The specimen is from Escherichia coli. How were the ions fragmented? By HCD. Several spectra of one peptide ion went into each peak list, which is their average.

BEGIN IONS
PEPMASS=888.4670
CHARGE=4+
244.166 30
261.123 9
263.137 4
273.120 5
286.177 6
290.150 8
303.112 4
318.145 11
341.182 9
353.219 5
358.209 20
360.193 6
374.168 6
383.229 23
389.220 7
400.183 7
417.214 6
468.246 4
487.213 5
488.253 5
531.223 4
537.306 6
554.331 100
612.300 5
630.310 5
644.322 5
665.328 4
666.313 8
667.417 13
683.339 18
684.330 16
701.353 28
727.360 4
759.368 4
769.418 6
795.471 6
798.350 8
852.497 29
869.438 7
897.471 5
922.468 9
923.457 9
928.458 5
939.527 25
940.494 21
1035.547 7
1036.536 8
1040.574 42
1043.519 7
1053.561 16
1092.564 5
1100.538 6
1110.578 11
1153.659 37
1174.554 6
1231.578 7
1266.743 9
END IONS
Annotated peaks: 244.166 y2 | 358.209 y3 | 554.331 y5 | 667.417 y6 | 795.471 y7 | 852.497 y8 | 939.527 y9 | 1040.574 y10 | 1153.659 y11 | 1266.743 y12 | 286.177 b3 | 630.310 b6 | 701.353 b7 | 869.438 b9 | 1053.561 b11 | 1110.578 b12 | 341.182 y3-17 | 537.306 y5-17 | 612.300 b6-18 | 683.339 b7-18 | 922.468 b10-18 | 1035.547 b11-18 | 1036.536 b11-17 | 1092.564 b12-18 | 261.123 internal PY | 263.137 internal YV | 273.120 internal SGQ | 318.145 internal GPY | 353.219 internal PAAI | 360.193 internal PYV | 374.168 internal TSGQ | 400.183 internal QGVD | 417.214 internal GPYV | 488.253 internal PYVQ | 923.457 b10-18 iso1
Sequence: TIATENAPAAIGPYVQGVDLGN(deam)MIITSGQIPVNPK (0.98)
PTMs: deamidation on N22
Formula: C157H256N40O51S
Monoisotopic mass: 3549.8389 Da
Share of listed intensity explained: 76%
Bond coverage: 16 of 34
Protein: 2-iminobutanoate/2-iminopropanoate deaminase (ridA, P0AF93)
Species: Escherichia coli